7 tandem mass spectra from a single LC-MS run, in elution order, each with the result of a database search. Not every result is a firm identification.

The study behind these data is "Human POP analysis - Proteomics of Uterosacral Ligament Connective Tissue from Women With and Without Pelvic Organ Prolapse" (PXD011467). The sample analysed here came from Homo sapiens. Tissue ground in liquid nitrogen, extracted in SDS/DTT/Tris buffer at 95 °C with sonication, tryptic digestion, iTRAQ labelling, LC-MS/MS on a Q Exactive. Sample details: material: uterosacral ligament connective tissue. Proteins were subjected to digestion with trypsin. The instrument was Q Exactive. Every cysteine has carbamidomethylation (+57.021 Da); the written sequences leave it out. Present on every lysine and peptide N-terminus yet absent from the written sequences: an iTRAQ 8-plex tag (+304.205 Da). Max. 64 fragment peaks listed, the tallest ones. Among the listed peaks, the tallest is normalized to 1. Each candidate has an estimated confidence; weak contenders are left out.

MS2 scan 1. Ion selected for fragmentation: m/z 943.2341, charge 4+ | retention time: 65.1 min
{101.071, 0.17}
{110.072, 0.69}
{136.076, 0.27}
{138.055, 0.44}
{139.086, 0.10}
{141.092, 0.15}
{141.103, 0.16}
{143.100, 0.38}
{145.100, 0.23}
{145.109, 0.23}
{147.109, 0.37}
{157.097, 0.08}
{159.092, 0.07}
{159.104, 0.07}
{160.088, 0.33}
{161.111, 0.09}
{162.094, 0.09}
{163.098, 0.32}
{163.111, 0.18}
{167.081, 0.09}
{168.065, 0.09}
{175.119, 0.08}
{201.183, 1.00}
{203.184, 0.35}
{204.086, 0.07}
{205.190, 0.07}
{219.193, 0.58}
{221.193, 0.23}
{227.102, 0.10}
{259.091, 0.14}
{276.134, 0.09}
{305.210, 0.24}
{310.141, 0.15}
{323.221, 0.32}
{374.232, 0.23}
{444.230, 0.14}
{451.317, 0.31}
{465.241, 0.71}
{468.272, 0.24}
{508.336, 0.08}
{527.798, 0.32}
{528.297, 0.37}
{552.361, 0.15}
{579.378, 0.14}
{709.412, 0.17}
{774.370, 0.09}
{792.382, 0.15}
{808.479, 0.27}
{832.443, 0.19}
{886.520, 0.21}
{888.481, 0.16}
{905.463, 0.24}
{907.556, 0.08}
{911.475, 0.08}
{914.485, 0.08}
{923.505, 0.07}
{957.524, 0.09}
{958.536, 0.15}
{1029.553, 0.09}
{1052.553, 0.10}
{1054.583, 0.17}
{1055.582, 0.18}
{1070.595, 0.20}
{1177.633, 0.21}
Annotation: [(101.071, "imm(Q)"), (110.072, "imm(H)"), (136.076, "imm(Y)"), (305.210, "whole tag"), (451.317, "y1+"), (468.272, "b1+"), (527.798, "y7++"), (528.297, "y7++ M+1"), (552.361, "y2+"), (709.412, "b3+"), (808.479, "b4+"), (832.443, "b11++"), (907.556, "b5+"), (957.524, "y6+"), (1054.583, "y7+"), (1055.582, "y7+ M+1"), (1070.595, "b6+")]
Top hit: YIQVVYLHN[Deamidated]NNISVVGSSDFCPPGHNTK via the M+1 peak
Estimated probability: 30%
Alternative assignments: YIQVVYLHNNN[Deamidated]ISVVGSSDFCPPGHNTK via the M+1 peak (25%); YIQVVYLHNN[Deamidated]NISVVGSSDFCPPGHNTK via the M+1 peak (20%); YIQVVYLHNNNISVVGSSDFCPPGHNTK via the M+2 peak (15%)
A deamidated peptide is hard to tell from a heavier isotope of the unmodified one.

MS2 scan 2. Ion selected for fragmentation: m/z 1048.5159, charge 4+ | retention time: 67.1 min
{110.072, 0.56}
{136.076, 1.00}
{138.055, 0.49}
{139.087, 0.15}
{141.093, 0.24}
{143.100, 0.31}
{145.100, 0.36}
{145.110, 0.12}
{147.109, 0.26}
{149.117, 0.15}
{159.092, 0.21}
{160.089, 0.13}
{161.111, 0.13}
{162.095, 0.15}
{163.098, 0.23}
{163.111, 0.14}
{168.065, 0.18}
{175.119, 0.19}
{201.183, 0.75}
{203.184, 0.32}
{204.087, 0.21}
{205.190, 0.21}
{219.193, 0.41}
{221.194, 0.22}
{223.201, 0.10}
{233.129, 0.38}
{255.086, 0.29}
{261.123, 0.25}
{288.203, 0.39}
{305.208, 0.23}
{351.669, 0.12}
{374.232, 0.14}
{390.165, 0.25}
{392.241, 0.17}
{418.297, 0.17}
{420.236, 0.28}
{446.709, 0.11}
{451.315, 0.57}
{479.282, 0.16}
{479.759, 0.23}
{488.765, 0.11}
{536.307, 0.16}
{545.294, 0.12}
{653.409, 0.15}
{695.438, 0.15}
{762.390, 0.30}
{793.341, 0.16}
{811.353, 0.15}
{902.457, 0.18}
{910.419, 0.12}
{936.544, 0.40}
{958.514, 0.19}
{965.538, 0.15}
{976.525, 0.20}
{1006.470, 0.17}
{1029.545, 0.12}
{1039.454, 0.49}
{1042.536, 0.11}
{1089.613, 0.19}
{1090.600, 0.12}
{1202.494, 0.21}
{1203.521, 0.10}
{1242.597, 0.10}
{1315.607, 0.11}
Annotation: [(110.072, "imm(H)"), (136.076, "imm(Y)"), (305.208, "whole tag"), (390.165, "PYE internal"), (392.241, "a1+"), (420.236, "b1+"), (451.315, "y1+"), (695.438, "y3+"), (793.341, "b5-H2O+"), (811.353, "b5+"), (910.419, "b6+"), (936.544, "y6+"), (1039.454, "b7+"), (1315.607, "b9+")]
Top hit: DGSCSVEYIPYEAGTYSLNVTYGGHQVPGSPFK via the M+3 peak
Estimated probability: 75%
Alternative assignments: DGSCSVEYIPYEAGTYSLN[Deamidated]VTYGGHQVPGSPFK via the M+2 peak (10%); something unlisted (15%)
A deamidated peptide is hard to tell from a heavier isotope of the unmodified one.

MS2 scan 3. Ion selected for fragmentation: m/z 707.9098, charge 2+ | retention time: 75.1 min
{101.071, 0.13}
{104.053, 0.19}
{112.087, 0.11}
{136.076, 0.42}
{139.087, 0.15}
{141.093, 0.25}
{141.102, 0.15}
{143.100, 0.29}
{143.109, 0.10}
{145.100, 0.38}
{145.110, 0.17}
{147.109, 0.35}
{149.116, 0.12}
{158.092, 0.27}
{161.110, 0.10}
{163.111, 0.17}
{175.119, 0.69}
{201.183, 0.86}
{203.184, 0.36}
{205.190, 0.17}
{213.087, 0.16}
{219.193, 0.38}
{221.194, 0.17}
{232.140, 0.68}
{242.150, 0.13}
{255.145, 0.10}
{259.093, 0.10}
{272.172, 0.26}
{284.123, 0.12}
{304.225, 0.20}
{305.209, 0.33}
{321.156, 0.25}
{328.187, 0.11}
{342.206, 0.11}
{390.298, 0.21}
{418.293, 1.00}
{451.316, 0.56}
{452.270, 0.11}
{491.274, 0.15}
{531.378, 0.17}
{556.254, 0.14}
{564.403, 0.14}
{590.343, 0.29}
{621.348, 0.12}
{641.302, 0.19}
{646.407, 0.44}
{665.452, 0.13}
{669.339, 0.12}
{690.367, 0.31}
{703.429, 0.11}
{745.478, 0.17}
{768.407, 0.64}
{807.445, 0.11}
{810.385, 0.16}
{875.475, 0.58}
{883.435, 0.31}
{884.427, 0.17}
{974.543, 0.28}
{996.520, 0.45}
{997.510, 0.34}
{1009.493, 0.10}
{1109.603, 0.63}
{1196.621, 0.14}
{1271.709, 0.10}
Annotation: [(104.053, "imm(M)"), (112.087, "imm(R-NH3)"), (136.076, "imm(Y)"), (158.092, "y1-NH3+"), (175.119, "y1+"), (321.156, "y2-NH3+"), (328.187, "IDV internal"), (390.298, "a1+"), (418.293, "b1+"), (531.378, "b2+"), (556.254, "y4+"), (646.407, "b3+"), (669.339, "y5+"), (745.478, "b4+"), (768.407, "y6+"), (883.435, "y7+"), (996.520, "y8+")]
Top hit: LIDVISMYR via the M+1 peak
Estimated probability: 99%
Explained intensity: 34% | Backbone bonds with an ion: 6 of 8 | Order not fixed by the main ion series: S6-Y8

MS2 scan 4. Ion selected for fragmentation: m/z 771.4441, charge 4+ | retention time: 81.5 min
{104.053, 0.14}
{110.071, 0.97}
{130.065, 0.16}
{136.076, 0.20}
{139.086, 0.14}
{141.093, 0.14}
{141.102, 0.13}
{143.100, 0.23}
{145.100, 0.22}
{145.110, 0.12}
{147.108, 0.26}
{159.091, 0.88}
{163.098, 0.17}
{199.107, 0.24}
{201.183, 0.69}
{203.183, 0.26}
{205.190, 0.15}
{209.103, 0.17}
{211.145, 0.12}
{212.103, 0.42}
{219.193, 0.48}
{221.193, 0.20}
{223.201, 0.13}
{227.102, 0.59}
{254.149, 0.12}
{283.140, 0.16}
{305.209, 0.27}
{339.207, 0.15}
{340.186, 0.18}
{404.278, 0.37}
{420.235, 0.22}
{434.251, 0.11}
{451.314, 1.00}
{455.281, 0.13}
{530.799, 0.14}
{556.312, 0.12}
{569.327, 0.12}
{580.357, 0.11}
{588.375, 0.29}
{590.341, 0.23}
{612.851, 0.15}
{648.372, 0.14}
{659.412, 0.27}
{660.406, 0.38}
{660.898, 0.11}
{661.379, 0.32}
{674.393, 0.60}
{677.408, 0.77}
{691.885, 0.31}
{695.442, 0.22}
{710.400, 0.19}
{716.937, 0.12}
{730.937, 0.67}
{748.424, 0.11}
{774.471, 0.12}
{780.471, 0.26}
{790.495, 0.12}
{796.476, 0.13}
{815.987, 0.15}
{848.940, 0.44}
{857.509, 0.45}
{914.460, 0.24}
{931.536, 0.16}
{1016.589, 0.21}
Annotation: [(104.053, "imm(M)"), (159.091, "imm(W)"), (305.209, "whole tag"), (339.207, "y3++"), (340.186, "PEL internal"), (420.235, "b1+"), (451.314, "y1+"), (569.327, "b5++"), (580.357, "y2+"), (674.393, "b7++"), (677.408, "y3+"), (730.937, "b8++"), (780.471, "b9++"), (790.495, "y4+"), (815.987, "b10++"), (857.509, "b11-H2O++"), (931.536, "b12-NH3++"), (1016.589, "y6+")]
Top hit: DKPMGPLLVATFWPELPEK via the M+2 peak
Estimated probability: 99%
Explained intensity: 37% | Backbone bonds with an ion: 11 of 18 | Order not fixed by the main ion series: K2-G5, P6-L7, T11-W13, P14-E15

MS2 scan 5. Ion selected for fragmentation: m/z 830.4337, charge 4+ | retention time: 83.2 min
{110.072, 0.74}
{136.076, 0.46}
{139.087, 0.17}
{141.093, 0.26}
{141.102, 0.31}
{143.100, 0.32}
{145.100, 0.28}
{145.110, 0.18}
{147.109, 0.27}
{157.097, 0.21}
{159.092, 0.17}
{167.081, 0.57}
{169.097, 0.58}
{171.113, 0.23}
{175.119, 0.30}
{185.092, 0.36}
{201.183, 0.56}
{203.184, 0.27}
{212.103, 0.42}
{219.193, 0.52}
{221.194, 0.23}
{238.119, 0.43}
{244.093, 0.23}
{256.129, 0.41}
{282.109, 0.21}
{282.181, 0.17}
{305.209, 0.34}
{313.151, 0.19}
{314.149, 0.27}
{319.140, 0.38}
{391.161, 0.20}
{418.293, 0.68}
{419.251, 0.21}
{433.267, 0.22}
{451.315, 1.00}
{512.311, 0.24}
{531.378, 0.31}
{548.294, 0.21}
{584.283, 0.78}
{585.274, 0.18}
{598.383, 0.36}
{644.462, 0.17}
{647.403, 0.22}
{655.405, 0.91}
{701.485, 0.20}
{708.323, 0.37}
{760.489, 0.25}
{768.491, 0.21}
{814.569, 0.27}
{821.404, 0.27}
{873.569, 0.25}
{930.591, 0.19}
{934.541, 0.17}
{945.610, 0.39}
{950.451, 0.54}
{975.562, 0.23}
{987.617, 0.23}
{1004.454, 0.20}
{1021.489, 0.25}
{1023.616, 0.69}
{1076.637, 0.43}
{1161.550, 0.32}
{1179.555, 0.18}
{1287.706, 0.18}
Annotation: [(238.119, "PSA-H2O internal"), (256.129, "PSA internal"), (282.181, "PAI internal"), (305.209, "whole tag"), (391.161, "FQD internal"), (419.251, "b1+"), (451.315, "y1+"), (512.311, "y7++"), (548.294, "b2+"), (598.383, "y2+"), (655.405, "y3+"), (708.323, "b3+"), (768.491, "y4+"), (821.404, "b4+"), (950.451, "b5+"), (1004.454, "b6-NH3+"), (1021.489, "b6+"), (1023.616, "y7+"), (1161.550, "b8-H2O+"), (1179.555, "b8+")]
Top hit: NECLEAGTLFQDPSFPAIPSALGFK via the M+1 peak
Estimated probability: 70%
Alternative assignments: NECLEAGTLFQ[Deamidated]DPSFPAIPSALGFK (25%)
A deamidated peptide is hard to tell from a heavier isotope of the unmodified one.

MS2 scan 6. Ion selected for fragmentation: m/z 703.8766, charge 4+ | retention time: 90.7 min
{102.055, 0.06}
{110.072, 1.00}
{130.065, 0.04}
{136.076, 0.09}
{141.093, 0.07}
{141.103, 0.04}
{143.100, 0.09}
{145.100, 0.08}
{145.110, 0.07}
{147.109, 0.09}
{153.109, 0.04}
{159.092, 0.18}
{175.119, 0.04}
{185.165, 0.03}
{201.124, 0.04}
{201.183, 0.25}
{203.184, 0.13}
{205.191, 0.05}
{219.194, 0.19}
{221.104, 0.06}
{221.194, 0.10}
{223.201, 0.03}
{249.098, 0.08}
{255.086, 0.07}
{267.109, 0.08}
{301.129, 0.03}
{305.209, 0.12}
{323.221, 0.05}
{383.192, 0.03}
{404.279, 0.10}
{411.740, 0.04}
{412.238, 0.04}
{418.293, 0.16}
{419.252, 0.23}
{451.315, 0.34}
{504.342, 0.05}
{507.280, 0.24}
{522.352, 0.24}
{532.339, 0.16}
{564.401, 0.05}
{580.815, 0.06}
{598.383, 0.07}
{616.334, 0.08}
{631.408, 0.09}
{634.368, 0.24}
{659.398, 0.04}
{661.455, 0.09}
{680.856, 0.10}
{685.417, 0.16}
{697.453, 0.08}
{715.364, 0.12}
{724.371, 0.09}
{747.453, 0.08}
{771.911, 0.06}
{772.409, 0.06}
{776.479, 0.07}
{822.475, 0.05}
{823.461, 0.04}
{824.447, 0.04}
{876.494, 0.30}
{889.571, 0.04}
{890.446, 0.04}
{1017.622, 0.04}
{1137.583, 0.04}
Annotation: [(102.055, "imm(E)"), (110.072, "imm(H)"), (136.076, "imm(Y)"), (201.124, "SL internal"), (249.098, "EH-H2O internal"), (267.109, "EH internal"), (301.129, "HY internal"), (305.209, "whole tag"), (411.740, "y4++"), (412.238, "y4++ M+1"), (418.293, "b1+"), (451.315, "y1+"), (504.342, "y2-H2O+"), (507.280, "b6++"), (522.352, "y2+"), (580.815, "b7++"), (616.334, "b8++"), (634.368, "b3+"), (680.856, "b9++"), (685.417, "y3+"), (715.364, "b10-H2O++"), (724.371, "b10++"), (747.453, "b4+"), (771.911, "b11-H2O++"), (772.409, "b11-H2O++ M+1"), (822.475, "y4+"), (876.494, "b5+"), (1137.583, "y7+")]
Top hit: ITDLEHFAESLIADEHYAK via the M+2 peak
Estimated probability: 99%
Explained intensity: 58% | Backbone bonds with an ion: 14 of 18 | Order not fixed by the main ion series: T2-D3, A13-E15

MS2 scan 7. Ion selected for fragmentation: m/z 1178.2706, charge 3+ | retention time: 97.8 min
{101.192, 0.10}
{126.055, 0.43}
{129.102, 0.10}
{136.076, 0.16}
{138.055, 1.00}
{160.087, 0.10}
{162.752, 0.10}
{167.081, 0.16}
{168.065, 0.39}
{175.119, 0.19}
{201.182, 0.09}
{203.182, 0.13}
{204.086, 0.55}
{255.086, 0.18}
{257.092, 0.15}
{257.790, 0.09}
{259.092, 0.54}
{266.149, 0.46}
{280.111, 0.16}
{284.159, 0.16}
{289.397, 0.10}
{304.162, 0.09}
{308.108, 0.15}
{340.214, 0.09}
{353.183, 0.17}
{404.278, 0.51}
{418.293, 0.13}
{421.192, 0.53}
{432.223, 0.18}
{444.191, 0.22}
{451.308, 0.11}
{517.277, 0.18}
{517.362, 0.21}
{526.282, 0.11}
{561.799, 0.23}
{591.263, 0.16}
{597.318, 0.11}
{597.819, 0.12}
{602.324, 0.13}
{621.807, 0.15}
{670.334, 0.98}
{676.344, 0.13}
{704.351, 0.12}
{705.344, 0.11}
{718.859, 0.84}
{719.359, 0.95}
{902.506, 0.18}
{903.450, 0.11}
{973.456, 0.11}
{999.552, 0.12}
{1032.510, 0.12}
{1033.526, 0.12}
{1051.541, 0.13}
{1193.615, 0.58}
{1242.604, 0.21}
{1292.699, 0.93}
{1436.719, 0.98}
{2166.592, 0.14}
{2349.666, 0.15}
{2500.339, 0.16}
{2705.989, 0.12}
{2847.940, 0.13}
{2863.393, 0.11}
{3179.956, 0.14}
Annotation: [(175.119, "y1+"), (266.149, "VPS-H2O internal"), (284.159, "VPS internal"), (404.278, "b1+"), (421.192, "CFL internal"), (444.191, "PSVC internal"), (517.362, "b2+"), (591.263, "PSVCF internal"), (621.807, "y11++"), (670.334, "y12++"), (718.859, "y13++"), (719.359, "y13++ M+1"), (903.450, "y8+"), (1051.541, "b8+"), (1193.615, "b10+"), (1242.604, "y11+"), (1292.699, "b11+"), (1436.719, "y13+"), (2500.339, "b22+")]
Top hit: VLSSSGSEAAVPSVCFLVPPPNQEAQEAVTR via the M+2 peak
Estimated probability: 90%
Explained intensity: 51% | Backbone bonds with an ion: 11 of 30 | Order not fixed by the main ion series: S3-E8, P12-V18, P21-N22, E24-T30